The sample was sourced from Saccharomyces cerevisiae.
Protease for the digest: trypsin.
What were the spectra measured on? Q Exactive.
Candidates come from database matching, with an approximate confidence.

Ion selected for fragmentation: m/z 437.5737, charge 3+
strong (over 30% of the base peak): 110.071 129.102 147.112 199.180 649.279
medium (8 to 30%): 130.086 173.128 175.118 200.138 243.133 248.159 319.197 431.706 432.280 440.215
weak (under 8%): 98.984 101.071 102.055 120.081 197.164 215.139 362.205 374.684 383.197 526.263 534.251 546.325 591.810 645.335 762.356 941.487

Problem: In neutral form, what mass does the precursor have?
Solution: 1309.699 Da, obtained as 3 × (m/z − 1.00728).

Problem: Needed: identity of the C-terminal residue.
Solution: Lysine (K).

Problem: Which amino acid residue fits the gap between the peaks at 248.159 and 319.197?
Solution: The match is alanine (A): gap 71.038, residue mass 71.037.

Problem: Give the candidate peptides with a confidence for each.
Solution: KLEEQHNIATK, probability 99%

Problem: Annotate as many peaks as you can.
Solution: 101.07: Imm-Q, 102.06: Imm-E, 110.07: Imm-H, 129.10: y(1)-18, 130.09: y(1)-17, 147.11: y(1), 215.14: int LE-28, 243.13: int LE, 248.16: y(2), 319.20: y(3), 374.68: b(6)-17(2+), 383.20: b(6)(2+), 431.71: b(7)-17(2+), 432.28: y(4), 440.22: b(7)(2+), 526.26: y(9)-18(2+), 546.33: y(5), 591.81: y(10)(2+)

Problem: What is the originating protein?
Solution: Replication factor C subunit 1 (RFC1, P38630), residues 249 to 259.